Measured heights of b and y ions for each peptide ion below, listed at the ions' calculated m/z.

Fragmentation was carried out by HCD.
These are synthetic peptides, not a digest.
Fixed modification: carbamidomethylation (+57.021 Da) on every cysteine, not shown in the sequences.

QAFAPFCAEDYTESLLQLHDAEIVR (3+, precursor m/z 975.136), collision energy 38
```
175.1190[36] = y1
200.1030[68] = b2
274.1874[10] = y2
347.1714[100] = b3
387.2714[25] = y3
418.2085[9] = b4
420.2221[9] = y7^2
476.7642[3] = y8^2
516.3140[10] = y4
587.3511[90] = y5
597.3355[5] = y10^2
702.3781[45] = y6
812.4387[3] = y14^2
839.4370[58] = y7
952.5211[46] = y8
1080.5796[30] = y9
1193.6637[30] = y10
1306.7478[12] = y11
1393.7798[20] = y12
1522.8224[9] = y13
1623.8701[11] = y14
1786.9333[5] = y15
1901.9603[4] = y16
```

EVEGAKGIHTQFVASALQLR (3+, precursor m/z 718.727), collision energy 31
```
175.1190[18] = y1
229.1183[31] = b2
288.2030[5] = y2
415.1823[3] = b4
416.2616[6] = y3
461.2431[9] = b9^2
486.2195[4] = b5
511.7669[19] = b10^2
529.3456[14] = y4
575.7962[31] = b11^2
614.3144[2] = b6
649.3304[28] = b12^2
671.3359[3] = b7
685.8806[10] = y12^2
687.4148[48] = y6
698.8646[9] = b13^2
734.3832[8] = b14^2
758.4519[100] = y7
770.9333[11] = y14^2
784.4199[6] = b8
834.9808[15] = y15^2
857.5203[54] = y8
870.4994[3] = y16^2
899.0101[29] = y17^2
921.4789[11] = b9
933.9891[3] = b18^2
963.5314[35] = y18^2
1004.5887[43] = y9
1022.5266[4] = b10
1132.6473[13] = y10
1233.6949[10] = y11
1370.7539[6] = y12
```

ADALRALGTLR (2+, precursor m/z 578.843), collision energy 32
```
175.1190[16] = y1
187.0713[3] = b2
258.1085[6] = b3
288.2030[1] = y2
371.1925[1] = b4
389.2507[1] = y3
393.7509[1] = y7^2
435.2456[1] = b9^2
446.2722[5] = y4
450.2929[1] = y8^2
485.8115[100] = y9^2
491.7876[1] = b10^2
527.2936[3] = b5
543.3250[1] = y10^2
559.3562[4] = y5
598.3307[1] = b6
630.3933[9] = y6
711.4148[2] = b7
869.4839[4] = b9
982.5680[5] = b10
```

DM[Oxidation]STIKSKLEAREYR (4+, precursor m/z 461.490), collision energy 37
```
175.1190[22] = y1
263.0696[12] = b2
312.1666[1] = y4^2
312.8348[1] = y7^3
338.1823[45] = y2
347.6852[72] = y5^2
350.1017[1] = b3
355.5331[2] = y8^3
384.5438[5] = y9^3
412.2065[19] = y6^2
427.2421[12] = y10^3
464.9368[7] = y11^3
467.2249[6] = y3
468.7485[60] = y7^2
498.6193[8] = y12^3
527.6300[13] = y13^3
532.7960[23] = y8^2
576.3120[100] = y9^2
623.3260[3] = y4
640.3595[65] = y10^2
694.3631[3] = y5
696.9016[16] = y11^2
747.4254[2] = y12^2
936.4897[1] = y7
```

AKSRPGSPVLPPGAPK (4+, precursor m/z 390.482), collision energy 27
```
147.1128[19] = y1
200.1394[3] = b2
235.1421[8] = y5^2
244.1656[40] = y2
283.6685[61] = y6^2
315.2027[4] = y3
340.2105[3] = y7^2
342.6930[14] = b7^2
372.2242[12] = y4
391.2194[27] = b8^2
438.2711[4] = y9^2
439.2542[2] = b14^3
440.7536[83] = b9^2
443.2725[3] = b4
469.2769[100] = y5
497.2956[52] = b10^2
540.3253[2] = b5
566.3297[64] = y6
679.4138[2] = y7
684.3787[11] = b7
880.4999[29] = b9
```